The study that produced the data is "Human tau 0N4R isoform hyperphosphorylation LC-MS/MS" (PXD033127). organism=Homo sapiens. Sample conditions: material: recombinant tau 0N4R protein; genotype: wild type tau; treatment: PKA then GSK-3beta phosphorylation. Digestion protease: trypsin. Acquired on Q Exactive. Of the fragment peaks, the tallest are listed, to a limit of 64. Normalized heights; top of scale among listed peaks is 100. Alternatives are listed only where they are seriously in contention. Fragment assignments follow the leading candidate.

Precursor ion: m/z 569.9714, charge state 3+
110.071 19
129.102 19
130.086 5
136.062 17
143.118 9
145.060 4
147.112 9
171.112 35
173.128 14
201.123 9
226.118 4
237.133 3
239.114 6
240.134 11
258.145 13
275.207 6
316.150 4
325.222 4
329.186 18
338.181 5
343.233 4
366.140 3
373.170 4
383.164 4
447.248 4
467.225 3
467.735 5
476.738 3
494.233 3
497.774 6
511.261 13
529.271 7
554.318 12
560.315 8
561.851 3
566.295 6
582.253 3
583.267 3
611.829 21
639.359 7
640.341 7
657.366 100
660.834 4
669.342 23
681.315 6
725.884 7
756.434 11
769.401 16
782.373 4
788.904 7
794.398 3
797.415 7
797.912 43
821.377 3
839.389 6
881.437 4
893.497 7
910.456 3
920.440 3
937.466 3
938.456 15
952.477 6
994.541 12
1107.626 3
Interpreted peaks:
147.112  y1+ +K
275.207  y2+ +K
560.315  y6+
657.366  y7+ +P
329.186  y7++
756.434  y8+ +V
893.497  y9+ +H
447.248  y9++
994.541  y10+ +T
497.774  y10++
1107.626  y11+ +I
554.318  y11++
611.829  y12++ +N[Deamidated]
669.342  y13++ +D
725.884  y14++ +L
769.401  y15++ +S
797.912  y16++ +G
171.112  b2+ +IG
258.145  b3+ +S
952.477  b9+
476.738  b9++
129.102  y1-H2O+
130.086  y1-NH3+
640.341  y7-NH3+
660.834  y13-NH3++
788.904  y16-H2O++
240.134  b3-H2O+
583.267  b6-H2O+
467.735  b9-H2O++
143.118  a2+
145.060  int GS
173.128  int SL-CO
201.123  int SL
237.133  int HV
239.114  int TH
316.150  int SLD
338.181  int THV
373.170  int GSLD
383.164  int PGGGN
467.225  int N[Deamidated]ITH
511.261  int PGGGNK
110.071  Imm-H
Candidate: IGSLDN[Deamidated]ITHVPGGGNKK
Confidence: confident
PTMs: deamidation on N6
Error: -1.6 ppm
Share of listed intensity explained: 81%
Bond coverage: 13 of 16
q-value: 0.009
Taxon: Homo sapiens